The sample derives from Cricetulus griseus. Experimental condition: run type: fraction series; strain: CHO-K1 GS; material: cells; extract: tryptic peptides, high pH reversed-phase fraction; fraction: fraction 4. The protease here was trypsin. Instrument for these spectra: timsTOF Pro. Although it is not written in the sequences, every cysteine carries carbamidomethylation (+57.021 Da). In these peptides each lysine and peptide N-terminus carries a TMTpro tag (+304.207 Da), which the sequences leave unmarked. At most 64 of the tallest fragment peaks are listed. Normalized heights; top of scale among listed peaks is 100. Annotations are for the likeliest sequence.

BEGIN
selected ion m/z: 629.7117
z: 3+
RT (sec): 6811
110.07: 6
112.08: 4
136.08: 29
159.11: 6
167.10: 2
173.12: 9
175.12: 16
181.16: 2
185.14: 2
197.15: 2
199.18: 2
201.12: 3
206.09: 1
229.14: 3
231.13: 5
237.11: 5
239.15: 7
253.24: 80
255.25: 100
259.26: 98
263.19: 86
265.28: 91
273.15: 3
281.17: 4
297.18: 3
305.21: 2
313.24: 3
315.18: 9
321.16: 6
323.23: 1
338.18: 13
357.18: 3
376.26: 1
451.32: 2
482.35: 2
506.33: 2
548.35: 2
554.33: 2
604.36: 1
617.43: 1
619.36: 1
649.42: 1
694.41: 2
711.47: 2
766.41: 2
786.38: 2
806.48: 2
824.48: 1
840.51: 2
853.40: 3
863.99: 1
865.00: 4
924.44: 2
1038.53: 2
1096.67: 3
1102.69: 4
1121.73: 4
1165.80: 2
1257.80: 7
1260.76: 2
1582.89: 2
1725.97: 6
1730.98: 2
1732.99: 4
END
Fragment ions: imm. Y (136.08), y1 (175.12), whole tag (305.21), y2 (338.18), b3^2 (482.35), y7 (853.40), y8 (924.44)
Likeliest peptide: KLLASIAEDYR, probability 0.90
Mods: only the fixed ones
Chemical formula: C73[13C]14H145N17[15N]4O24
Monoisotopic mass: 1886.1122 Da
Explained intensity: 10%
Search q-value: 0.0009
Observed mass: 1886.113 Da
Residues whose order the peaks leave open: K1-L3, S5-D9